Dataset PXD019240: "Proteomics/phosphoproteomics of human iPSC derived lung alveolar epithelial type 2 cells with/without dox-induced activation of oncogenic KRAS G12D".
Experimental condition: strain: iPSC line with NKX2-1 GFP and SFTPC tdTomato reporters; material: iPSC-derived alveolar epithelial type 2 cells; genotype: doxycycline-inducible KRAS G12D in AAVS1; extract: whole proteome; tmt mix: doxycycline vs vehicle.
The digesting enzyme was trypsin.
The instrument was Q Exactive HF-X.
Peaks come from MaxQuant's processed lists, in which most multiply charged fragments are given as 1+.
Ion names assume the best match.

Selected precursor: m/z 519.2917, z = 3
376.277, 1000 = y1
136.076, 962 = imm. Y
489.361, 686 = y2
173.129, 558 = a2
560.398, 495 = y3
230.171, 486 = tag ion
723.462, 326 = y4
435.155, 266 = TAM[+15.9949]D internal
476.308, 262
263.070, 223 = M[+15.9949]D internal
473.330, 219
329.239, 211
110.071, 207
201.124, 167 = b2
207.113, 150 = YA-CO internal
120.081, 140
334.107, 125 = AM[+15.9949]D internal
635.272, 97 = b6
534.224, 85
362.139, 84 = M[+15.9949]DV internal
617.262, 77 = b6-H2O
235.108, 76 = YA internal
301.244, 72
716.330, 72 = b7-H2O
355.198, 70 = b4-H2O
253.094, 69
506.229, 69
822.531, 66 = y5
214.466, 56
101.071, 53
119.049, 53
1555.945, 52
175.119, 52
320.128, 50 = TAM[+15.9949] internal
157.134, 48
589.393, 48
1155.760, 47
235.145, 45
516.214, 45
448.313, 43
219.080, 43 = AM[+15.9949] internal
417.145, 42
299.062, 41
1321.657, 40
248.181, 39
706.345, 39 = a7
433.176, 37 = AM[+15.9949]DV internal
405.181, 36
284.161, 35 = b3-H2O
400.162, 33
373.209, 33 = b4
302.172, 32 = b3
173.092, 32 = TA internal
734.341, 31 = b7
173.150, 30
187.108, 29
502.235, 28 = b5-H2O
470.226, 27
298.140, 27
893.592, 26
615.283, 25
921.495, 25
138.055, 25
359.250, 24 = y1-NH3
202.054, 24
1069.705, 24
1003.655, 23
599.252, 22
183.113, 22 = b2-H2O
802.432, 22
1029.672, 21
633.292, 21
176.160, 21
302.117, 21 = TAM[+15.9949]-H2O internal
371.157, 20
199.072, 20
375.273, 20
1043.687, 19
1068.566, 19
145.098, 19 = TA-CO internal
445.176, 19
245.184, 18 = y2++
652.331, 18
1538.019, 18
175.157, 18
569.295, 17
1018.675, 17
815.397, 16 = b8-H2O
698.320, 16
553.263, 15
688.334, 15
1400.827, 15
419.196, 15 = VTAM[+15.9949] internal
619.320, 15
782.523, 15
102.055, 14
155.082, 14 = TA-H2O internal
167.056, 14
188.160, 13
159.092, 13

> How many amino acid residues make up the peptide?
Number of residues: 12.

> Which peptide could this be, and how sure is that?
TVTAM[+15.9949]DVVYALK[+229.1629] (99%)